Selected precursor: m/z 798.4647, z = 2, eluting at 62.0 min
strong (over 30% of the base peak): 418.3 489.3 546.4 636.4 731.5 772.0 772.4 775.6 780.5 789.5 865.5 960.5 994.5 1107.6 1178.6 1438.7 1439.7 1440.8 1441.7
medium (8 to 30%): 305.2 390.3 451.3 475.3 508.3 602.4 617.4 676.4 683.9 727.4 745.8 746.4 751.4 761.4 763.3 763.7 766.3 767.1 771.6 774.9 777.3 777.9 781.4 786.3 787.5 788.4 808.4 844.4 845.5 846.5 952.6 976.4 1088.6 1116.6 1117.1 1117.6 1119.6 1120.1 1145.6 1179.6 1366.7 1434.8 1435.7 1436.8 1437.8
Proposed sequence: (tmtpro)-IALEGGDGAGK(tmtpro)
Probability: 99%
Elemental formula: C57[13C]14H120N14[15N]4O22
Calculated mass: 1594.9176 Da
Share of listed intensity explained: 45%
From protein: Thymidylate kinase (tmk, A0A291QD58)
Residues: 512-522
Organism: Streptomyces formicae
Neutral mass: 1594.915 Da
Cleavage: one end was not made by the enzyme
Peak identities: [(390.3, "a1"), (418.3, "b1"), (451.3, "y1"), (489.3, "b2"), (508.3, "y2"), (602.4, "b3"), (636.4, "y4"), (731.5, "b4"), (751.4, "y5"), (789.5, "precursor-H2O²⁺"), (808.4, "y6"), (845.5, "b6"), (846.5, "b6+i"), (865.5, "y7"), (960.5, "b7"), (976.4, "y8-H2O"), (994.5, "y8"), (1088.6, "b9"), (1107.6, "y9"), (1145.6, "b10"), (1178.6, "y10"), (1179.6, "y10+i")]

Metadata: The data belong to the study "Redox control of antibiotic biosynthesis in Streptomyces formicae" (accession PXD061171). Species sampled: Streptomyces formicae. Sample details: material: whole-cell biomass; medium: SFM agar; time: 5 days growth. Digestion of the proteins employed trypsin. Recorded with CID fragmentation (instrument: Orbitrap Eclipse). Fragment masses are of low resolution, good to about 0.5 m/z.